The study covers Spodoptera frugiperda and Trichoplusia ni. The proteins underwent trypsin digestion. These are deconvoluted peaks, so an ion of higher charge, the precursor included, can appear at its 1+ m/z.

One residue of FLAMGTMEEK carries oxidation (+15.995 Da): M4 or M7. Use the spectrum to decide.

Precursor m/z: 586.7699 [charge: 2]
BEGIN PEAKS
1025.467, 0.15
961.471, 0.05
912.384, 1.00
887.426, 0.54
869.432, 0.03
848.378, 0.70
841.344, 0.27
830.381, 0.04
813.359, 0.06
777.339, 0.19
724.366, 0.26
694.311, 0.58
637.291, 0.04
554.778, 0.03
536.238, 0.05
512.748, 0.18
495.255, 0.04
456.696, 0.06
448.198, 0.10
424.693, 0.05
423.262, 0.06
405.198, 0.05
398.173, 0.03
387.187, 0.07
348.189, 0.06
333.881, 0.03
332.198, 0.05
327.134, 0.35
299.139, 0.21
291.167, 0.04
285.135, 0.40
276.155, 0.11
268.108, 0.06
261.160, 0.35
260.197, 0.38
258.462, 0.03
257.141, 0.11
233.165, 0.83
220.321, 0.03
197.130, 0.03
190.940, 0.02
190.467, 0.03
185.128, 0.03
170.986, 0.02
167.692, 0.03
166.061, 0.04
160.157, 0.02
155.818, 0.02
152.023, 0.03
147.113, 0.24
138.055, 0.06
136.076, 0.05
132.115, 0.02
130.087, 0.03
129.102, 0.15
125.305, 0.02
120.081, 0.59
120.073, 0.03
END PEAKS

The peptide is FLAM[Oxidation]GTMEEK, with the modification on M4. y4 at 536.238 and y6 at 694.311: consistent with M4, not with M7.

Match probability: 99%
Peak labels:
147.113: y1 +K
276.155: y2 +E
405.198: y3 +E
536.238: y4 +M
694.311: y6 +GT
841.344: y7 +M[Oxidation]
912.384: y8 +A
456.696: y8++
1025.467: y9 +L
261.160: b2 +FL
332.198: b3 +A
129.102: y1-H2O
130.087: y1-NH3
387.187: y3-H2O
848.378: y8-CH4SO
424.693: y8-CH4SO++
961.471: y9-CH4SO
233.165: a2
185.128: int(LA)
120.081: Imm-F